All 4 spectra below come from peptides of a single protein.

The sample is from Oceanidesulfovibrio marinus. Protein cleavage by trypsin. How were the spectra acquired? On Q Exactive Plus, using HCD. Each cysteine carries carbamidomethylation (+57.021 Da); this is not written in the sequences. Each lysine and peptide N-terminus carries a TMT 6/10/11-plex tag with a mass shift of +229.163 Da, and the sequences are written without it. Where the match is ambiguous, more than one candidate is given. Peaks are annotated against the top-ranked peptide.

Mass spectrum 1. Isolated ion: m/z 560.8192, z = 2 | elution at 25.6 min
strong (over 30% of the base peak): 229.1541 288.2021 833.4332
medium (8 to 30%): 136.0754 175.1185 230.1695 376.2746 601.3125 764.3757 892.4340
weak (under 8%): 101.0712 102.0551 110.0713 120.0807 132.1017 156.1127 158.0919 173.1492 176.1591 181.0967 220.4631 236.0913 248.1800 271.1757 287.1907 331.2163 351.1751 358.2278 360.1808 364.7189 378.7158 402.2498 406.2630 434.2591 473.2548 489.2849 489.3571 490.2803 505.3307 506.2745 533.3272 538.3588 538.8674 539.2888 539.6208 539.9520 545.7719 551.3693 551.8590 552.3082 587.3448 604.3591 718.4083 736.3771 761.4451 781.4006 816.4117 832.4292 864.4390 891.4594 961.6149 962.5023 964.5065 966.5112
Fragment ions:
* 120.08 = imm F
* 158.09 = y1-NH3
* 175.12 = y1
* 230.17 = tag ion
* 271.18 = y2-NH3
* 287.19 = b1
* 288.20 = y2
* 406.26 = a2
* 434.26 = b2
* 505.33 = a3
* 533.33 = b3
* 552.31 = precursor-NH3++
* 604.36 = b4
* 718.41 = b5
* 816.41 = b6-NH3
* 833.43 = b6
Candidates, best first:
1) GFVANDIR - secure, 99%

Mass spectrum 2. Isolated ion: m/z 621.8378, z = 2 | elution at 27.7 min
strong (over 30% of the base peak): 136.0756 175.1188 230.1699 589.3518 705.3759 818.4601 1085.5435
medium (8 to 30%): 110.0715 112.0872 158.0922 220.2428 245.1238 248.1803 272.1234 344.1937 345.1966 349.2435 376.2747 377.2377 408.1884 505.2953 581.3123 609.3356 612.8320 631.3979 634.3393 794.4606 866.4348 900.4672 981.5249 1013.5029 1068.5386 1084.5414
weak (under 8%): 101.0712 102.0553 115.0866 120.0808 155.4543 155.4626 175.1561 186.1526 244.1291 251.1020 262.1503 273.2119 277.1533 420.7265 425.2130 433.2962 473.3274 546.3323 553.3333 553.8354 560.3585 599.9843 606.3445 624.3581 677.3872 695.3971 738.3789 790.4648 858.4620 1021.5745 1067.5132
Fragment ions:
* 101.07 = imm Q
* 102.06 = imm E
* 112.09 = imm R-NH3
* 120.08 = imm F
* 136.08 = imm Y
* 158.09 = y1-NH3
* 175.12 = y1
* 230.17 = tag ion
* 245.12 = y2-NH3
* 251.10 = internal YS
* 262.15 = y2
* 277.15 = internal IY
* 349.24 = a1
* 377.24 = b1
* 408.19 = y3-NH3
* 425.21 = y3
* 505.30 = b2
* 606.34 = a3
* 609.34 = y5
* 612.83 = precursor-H2O++
* 634.34 = b3
* 705.38 = b4
* 738.38 = y6
* 790.46 = a5
* 818.46 = b5
* 866.43 = y7
* 981.52 = b6
Candidates, best first:
1) FQEAIYSR - secure, 99%

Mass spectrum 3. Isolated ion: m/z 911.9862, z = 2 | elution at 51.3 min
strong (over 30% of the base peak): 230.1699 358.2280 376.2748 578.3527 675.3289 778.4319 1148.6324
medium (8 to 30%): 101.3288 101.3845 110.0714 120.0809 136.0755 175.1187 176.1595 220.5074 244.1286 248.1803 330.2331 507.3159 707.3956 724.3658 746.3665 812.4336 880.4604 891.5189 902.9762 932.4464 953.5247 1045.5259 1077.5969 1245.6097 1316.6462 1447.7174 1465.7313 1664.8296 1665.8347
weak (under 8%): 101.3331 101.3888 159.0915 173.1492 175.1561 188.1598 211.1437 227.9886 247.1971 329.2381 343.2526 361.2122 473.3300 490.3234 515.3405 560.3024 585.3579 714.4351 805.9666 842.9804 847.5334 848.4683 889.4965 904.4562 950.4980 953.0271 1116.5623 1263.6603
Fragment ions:
* 159.09 = imm W
* 230.17 = tag ion
* 330.23 = a1
* 358.23 = b1
* 376.27 = y1
* 507.32 = y2
* 560.30 = b2
* 578.35 = y3
* 675.33 = b3
* 707.40 = y4
* 724.37 = y10-H2O++
* 746.37 = b4
* 778.43 = y5
* 891.52 = y6
* 902.98 = precursor-H2O++
* 904.46 = a5
* 932.45 = b5
* 1045.53 = b6
* 1077.60 = y7
* 1116.56 = b7
* 1148.63 = y8
* 1245.61 = b8
* 1263.66 = y9
* 1316.65 = b9
* 1447.72 = y10-H2O
* 1465.73 = y10
Candidates, best first:
1) QW(+15.99)DAWIAEAMK - probable, 90%

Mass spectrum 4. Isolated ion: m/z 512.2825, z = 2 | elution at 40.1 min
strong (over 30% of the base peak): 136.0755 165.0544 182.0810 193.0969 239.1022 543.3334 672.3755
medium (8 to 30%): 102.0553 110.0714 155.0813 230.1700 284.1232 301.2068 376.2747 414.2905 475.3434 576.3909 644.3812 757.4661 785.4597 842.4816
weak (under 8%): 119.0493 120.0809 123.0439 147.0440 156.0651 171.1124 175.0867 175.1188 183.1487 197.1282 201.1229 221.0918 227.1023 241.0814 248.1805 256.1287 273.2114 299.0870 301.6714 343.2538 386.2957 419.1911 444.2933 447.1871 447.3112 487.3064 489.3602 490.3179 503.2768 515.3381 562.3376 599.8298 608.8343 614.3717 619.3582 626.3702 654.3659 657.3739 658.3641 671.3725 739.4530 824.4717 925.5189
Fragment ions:
* 102.06 = imm E
* 136.08 = imm Y
* 171.11 = internal LG
* 182.08 = y1
* 221.09 = y2-H2O
* 230.17 = tag ion
* 239.10 = y2
* 273.21 = a1
* 301.21 = b1
* 386.30 = a2
* 414.29 = b2
* 503.28 = precursor-H2O++
* 515.34 = a3
* 543.33 = b3
* 644.38 = a4
* 654.37 = b4-H2O
* 672.38 = b4
* 757.47 = a5
* 785.46 = b5
* 824.47 = b6-H2O
* 842.48 = b6
Candidates, best first:
1) ALEELGY - secure, 99%

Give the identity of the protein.
Glycine betaine/L-proline ABC transporter substrate-binding protein ProX (proX, A0A6P1ZF96).

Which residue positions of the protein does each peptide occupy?
FQEAIYSR (46-53), ALEELGY (54-60), GFVANDIR (264-271), QWDAWIAEAMK (330-340).

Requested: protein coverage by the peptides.
34 of its 343 residues (10%).